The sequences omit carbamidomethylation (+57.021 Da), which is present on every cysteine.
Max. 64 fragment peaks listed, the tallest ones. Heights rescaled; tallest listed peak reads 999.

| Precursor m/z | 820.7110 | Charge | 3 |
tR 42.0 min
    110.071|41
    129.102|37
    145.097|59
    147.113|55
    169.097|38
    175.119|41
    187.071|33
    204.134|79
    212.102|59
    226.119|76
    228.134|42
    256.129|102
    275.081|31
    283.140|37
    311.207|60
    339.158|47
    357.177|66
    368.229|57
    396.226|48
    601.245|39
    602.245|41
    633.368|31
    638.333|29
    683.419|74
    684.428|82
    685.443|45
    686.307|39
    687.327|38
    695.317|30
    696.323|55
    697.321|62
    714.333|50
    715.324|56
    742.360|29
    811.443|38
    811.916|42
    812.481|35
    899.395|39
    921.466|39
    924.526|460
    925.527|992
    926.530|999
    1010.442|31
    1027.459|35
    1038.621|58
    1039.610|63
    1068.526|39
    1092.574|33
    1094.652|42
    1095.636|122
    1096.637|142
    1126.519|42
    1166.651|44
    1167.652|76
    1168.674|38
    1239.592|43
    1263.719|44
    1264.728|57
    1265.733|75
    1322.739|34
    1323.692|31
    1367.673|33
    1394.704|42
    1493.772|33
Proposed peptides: {"[Delta:H(2)C(2)]-TQTVCNFTDGALVQHQEWDGK": 0.40}
Neutral mass: 2459.111 Da
Assignments:
256.129  b2+
204.134  y2+
357.177  b3+
147.113  y1+
1239.592  y10+
1126.519  y9+
228.134  a2+
110.071  immonium H
899.395  y7+
129.102  y1-H2O+
1027.459  y8+
1367.673  y12+
1010.442  y8-NH3+

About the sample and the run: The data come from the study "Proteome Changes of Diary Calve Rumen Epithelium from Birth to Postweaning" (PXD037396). Source species: Bos taurus. Sample details: strain: Holstein; material: rumen epithelium. Digested with trypsin. Run on Q Exactive HF, fragmented with HCD.